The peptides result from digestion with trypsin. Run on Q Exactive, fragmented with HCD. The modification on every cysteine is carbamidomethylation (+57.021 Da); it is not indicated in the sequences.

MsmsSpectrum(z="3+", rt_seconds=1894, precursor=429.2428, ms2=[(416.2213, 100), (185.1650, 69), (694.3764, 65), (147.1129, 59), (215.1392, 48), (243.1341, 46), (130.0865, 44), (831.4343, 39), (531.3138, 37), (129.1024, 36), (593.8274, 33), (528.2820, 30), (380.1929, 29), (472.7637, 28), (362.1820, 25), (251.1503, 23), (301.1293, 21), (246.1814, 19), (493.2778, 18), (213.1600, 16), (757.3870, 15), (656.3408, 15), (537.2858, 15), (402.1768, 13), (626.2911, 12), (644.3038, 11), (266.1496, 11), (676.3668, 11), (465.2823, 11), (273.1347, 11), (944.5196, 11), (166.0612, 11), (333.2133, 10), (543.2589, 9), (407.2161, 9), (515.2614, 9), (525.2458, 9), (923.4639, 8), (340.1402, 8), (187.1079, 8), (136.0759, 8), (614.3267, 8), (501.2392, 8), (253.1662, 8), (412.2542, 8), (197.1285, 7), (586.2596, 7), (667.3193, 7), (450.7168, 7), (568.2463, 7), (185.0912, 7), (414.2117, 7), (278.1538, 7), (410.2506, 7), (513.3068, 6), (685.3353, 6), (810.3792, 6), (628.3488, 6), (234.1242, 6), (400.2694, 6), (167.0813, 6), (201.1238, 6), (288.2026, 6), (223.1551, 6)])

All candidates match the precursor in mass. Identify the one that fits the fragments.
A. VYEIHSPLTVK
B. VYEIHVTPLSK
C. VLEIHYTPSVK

The answer is VLEIHYTPSVK, option C. b and y ions that find a matching peak: 3 for A, 2 for B and 12 for C.

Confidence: 99%
Annotation: y1-H2O 129.1024 | y1-NH3 130.0865 | Imm-Y 136.0759 | y1 147.1129 | int(PS-H2O) 167.0813 | int(PS) 185.0912 | a2 185.1650 | int(SV) 187.1079 | b2 213.1600 | int(LE-CO) 215.1392 | int(IH-CO) 223.1551 | int(LE) 243.1341 | y2 246.1814 | int(IH) 251.1503 | int(HY-CO) 273.1347 | int(HY) 301.1293 | y3 333.2133 | int(EIH-H2O) 362.1820 | int(EIH) 380.1929 | int(HYT) 402.1768 | y7-H2O(2+) 407.2161 | y4-H2O 412.2542 | int(IHY) 414.2117 | y7(2+) 416.2213 | y8(2+) 472.7637 | int(LEIH) 493.2778 | y5-H2O 513.3068 | int(IHYT) 515.2614 | y9-H2O(2+) 528.2820 | y5 531.3138 | y9(2+) 537.2858 | int(EIHY) 543.2589 | y10(2+) 593.8274 | y6-H2O 676.3668 | y6 694.3764 | y7 831.4343 | y8 944.5196